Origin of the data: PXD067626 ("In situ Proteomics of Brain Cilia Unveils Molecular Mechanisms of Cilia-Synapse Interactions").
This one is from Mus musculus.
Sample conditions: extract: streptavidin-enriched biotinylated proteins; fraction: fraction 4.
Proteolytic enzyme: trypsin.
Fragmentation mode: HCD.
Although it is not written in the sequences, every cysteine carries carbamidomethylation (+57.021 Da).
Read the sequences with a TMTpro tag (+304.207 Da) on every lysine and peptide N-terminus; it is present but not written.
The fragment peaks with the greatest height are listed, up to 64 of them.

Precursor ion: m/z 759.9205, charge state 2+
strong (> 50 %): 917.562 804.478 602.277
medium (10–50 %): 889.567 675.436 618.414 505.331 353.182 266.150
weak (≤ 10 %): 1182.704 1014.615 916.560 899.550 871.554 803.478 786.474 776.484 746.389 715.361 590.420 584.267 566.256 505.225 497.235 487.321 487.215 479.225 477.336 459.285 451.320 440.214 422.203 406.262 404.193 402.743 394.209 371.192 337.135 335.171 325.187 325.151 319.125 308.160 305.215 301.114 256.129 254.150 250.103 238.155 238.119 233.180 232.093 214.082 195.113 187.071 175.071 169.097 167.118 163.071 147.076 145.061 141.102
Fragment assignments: 163.071: y2+ | 250.103: y3+ | 337.135: y4+ | 505.225: y6+ | 602.277: y7+ | 715.361: y8+ | 406.262: b1+ | 505.331: b2+ | 618.414: b3+ | 675.436: b4+ | 804.478: b5+ | 917.562: b6+ | 1014.615: b7+ | 1182.704: b9+ | 145.061: y2-H2O+ | 232.093: y3-H2O+ | 319.125: y4-H2O+ | 487.215: y6-H2O+ | 584.267: y7-H2O+ | 487.321: b2-H2O+ | 786.474: b5-H2O+ | 899.550: b6-H2O+ | 477.336: a2+ | 590.420: a3+ | 776.484: a5+ | 889.567: a6+ | 141.102: internal-PA-CO | 147.076: internal-SS-CO | 167.118: internal-PP-CO | 169.097: internal-PA | 175.071: internal-SS | 187.071: internal-GE | 195.113: internal-PP | 238.119: internal-PAS-H2O | 256.129: internal-PAS | 266.150: internal-PPA | 353.182: internal-PPAS | 440.214: internal-PPASS | 497.235: internal-PPASSG | 305.215: tag ion
Best hit: TVIGELPPASSGS (confidence 99%)
Mods: only the fixed ones
Calculated mass: 1517.8262 Da
Mass error: +0.2 ppm
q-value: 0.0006
Source protein: Cullin-associated NEDD8-dissociated protein 1 (Cand1, Q6ZQ38)
Precursor neutral mass: 1517.826 Da